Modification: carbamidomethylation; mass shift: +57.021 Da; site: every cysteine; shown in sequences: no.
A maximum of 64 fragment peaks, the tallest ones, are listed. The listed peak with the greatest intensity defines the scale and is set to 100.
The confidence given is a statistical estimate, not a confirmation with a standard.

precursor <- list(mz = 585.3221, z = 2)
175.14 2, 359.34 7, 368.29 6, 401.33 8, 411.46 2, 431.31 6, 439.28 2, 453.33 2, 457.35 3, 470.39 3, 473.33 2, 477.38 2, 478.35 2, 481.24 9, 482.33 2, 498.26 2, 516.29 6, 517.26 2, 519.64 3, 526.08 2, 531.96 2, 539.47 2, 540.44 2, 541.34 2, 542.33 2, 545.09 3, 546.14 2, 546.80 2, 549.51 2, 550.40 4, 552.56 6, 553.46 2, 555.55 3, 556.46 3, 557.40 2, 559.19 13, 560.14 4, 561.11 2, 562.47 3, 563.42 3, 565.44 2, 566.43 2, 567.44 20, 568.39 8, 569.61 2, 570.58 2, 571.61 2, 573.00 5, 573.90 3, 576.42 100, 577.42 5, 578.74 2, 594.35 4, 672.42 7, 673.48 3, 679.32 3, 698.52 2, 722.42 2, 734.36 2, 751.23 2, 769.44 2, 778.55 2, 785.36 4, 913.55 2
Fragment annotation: 431.31 [y3]; 559.19 [y4]; 672.42 [y5]; 785.36 [y6]; 913.55 [y7]; 542.33 [y4-NH3]; 481.24 [b4-NH3]; 594.35 [b5-NH3]; 576.42 [precursor-H2O++]; 482.33 [b4-NH3 M+1]; 560.14 [y4 M+1]; 673.48 [y5 M+1]
Proposed peptide: QQQLLQQQR, almost certain, 99%
Modifications: none; Formula: C48H84N18O16; Matched intensity: 49%; Residues whose order the peaks leave open: Q7-R9

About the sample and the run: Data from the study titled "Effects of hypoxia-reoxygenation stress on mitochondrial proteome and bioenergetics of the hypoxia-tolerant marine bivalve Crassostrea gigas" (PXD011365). Origin (species): Magallana gigas. The sample: material: gill mitochondria; extract: phosphoprotein-enriched mitochondrial proteins. Enzyme used for proteolysis: trypsin. Fragment m/z values are accurate only to about 0.5.